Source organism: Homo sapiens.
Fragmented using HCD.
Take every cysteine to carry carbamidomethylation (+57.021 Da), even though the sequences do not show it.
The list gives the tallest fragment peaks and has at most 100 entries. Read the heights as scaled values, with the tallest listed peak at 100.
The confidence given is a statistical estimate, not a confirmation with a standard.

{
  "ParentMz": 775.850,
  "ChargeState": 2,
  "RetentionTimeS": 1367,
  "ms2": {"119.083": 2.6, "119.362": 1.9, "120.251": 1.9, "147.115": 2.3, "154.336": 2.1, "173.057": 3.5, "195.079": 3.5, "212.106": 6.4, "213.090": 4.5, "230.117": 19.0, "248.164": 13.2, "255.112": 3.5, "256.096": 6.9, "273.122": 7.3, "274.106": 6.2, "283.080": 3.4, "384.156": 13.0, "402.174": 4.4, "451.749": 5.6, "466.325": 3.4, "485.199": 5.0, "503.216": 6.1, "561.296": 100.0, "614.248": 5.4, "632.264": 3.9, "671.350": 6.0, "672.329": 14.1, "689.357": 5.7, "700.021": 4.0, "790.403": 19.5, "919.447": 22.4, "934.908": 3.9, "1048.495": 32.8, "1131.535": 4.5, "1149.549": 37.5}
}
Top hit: GDTQTEETQPSETK (prob. 99%)
Mods: none | Theoretical neutral mass: 1549.6744 Da | Explained intensity: 87% | Protein match: Eukaryotic translation initiation factor 2 subunit 2 (EIF2S2, P20042)
Peak labels: 147.12 is y1, 248.16 is y2, 561.30 is y5, 689.36 is y6, 790.40 is y7, 919.45 is y8, 1048.50 is y9, 1149.55 is y10, 173.06 is b2, 274.11 is b3, 503.22 is b5, 632.26 is b6, 671.35 is y6-H2O, 672.33 is y6-NH3, 1131.54 is y10-H2O, 256.10 is b3-H2O, 384.16 is b4-H2O, 485.20 is b5-H2O, 614.25 is b6-H2O, 212.11 is internal-TQ-H2O, 230.12 is internal-TQ